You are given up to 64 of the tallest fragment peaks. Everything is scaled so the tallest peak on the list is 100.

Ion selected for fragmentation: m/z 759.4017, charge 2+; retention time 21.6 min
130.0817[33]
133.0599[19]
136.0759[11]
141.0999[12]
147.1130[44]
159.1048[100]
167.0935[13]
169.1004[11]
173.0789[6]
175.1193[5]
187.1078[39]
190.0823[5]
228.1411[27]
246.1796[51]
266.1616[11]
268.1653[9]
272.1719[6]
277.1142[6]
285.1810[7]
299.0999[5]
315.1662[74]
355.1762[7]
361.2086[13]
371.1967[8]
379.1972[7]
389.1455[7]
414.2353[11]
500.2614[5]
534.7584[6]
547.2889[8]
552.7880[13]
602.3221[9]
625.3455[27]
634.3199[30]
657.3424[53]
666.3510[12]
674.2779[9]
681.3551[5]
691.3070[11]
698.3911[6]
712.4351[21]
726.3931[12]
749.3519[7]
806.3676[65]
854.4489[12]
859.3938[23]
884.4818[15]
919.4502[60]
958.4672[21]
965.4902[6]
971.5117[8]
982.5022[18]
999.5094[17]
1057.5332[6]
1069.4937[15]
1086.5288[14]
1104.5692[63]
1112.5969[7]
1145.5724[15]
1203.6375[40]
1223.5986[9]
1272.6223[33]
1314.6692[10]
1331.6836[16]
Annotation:
y1 147.1130
y2 246.1796
y3 361.2086
y4 547.2889
y5 634.3199
y6 749.3519
y7 806.3676
y8 919.4502
y9 1104.5692
y9^2+ 552.7880
y10 1203.6375
y10^2+ 602.3221
y11 1331.6836
y11^2+ 666.3510
b2 187.1078
b3 315.1662
b4 414.2353
b6 712.4351
b8 884.4818
b9 971.5117
b11 1272.6223
y11-NH3 1314.6692
y11-H2O^2+ 657.3424
internal-DSW 389.1455
Assignment: SVQVK(+57.02)LGDSWDVK
Certainty: probable
Modifications: carbamidomethylation on K5
Calculated mass: 1516.7886 Da
Intensity explained: 56%
Order not fixed by the main ion series: S1-V2

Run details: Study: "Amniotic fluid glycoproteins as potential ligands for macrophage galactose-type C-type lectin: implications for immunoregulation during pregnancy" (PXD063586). The analysed material came from Homo sapiens. Protease used: trypsin. The measurements were made on Orbitrap Exploris 480.